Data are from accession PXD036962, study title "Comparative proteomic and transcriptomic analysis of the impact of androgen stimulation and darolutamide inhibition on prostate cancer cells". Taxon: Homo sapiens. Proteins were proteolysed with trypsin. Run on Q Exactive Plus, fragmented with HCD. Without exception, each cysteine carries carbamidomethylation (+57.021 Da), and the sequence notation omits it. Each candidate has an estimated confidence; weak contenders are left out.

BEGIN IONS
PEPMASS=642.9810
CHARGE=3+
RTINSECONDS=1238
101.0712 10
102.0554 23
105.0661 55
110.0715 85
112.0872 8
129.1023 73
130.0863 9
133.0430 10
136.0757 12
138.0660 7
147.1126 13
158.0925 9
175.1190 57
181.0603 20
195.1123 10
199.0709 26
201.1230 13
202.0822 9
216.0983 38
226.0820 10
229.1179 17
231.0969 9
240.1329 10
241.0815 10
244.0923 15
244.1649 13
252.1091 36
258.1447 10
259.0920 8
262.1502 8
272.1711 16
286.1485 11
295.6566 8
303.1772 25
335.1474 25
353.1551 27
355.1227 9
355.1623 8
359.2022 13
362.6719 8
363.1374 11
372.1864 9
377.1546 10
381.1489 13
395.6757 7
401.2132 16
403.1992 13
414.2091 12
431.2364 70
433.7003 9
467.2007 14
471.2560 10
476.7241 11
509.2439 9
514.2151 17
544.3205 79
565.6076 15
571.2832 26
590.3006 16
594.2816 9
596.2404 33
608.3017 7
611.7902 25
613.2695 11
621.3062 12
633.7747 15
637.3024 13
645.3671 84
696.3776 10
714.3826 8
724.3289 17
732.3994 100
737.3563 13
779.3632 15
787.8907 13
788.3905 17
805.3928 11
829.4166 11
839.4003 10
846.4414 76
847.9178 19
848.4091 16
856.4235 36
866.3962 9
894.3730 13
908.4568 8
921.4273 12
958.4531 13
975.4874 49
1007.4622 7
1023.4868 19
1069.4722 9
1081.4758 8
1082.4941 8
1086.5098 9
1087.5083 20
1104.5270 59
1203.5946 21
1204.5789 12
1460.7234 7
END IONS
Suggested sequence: SQHNEKVEENSTLQQR
Posterior probability: 99%
Modifications: none
Elemental formula: C77H127N27O31
Calculated mass: 1925.9191 Da
Precursor error: +1.1 ppm
Bonds covered: 14 of 15
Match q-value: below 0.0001
Protein match: Cingulin-like protein 1 (CGNL1, Q0VF96)
Organism: Homo sapiens
Observed mass: 1925.921 Da
Fragment assignments: {"101.07": "immonium Q", "102.06": "immonium E", "110.07": "immonium H", "112.09": "immonium R-NH3", "158.09": "y1-NH3", "175.12": "y1", "199.07": "b2-NH3", "201.12": "int VE-CO", "202.08": "int NS", "216.10": "b2", "226.08": "int NE-H2O", "229.12": "int VE", "231.10": "int EE-CO", "240.13": "int EK-H2O", "241.08": "int EE-H2O", "244.09": "int NE", "252.11": "int HN", "258.14": "int EK", "259.09": "int EE", "286.15": "y2-NH3", "303.18": "y2", "335.15": "b3-H2O", "353.16": "b3", "362.67": "b6²⁺", "372.19": "int NEK", "381.15": "int HNE", "403.20": "b7-H2O²⁺", "414.21": "y3-NH3", "431.24": "y3", "467.20": "b4", "471.26": "int NEKV", "476.72": "b8²⁺", "509.24": "int HNEK", "544.32": "y4", "571.28": "y14³⁺", "596.24": "b5", "637.30": "p-NH3³⁺", "645.37": "y5", "714.38": "y6-H2O", "724.33": "b6", "732.40": "y6", "787.89": "y13²⁺", "788.39": "y13²⁺ isotope", "805.39": "b7-H2O", "829.42": "y7-NH3", "846.44": "y7", "847.92": "y14-NH3²⁺", "856.42": "y14²⁺", "958.45": "y8-NH3", "975.49": "y8", "1086.51": "y9-H2O", "1087.51": "y9-NH3", "1104.53": "y9", "1203.59": "y10", "1460.72": "y12"}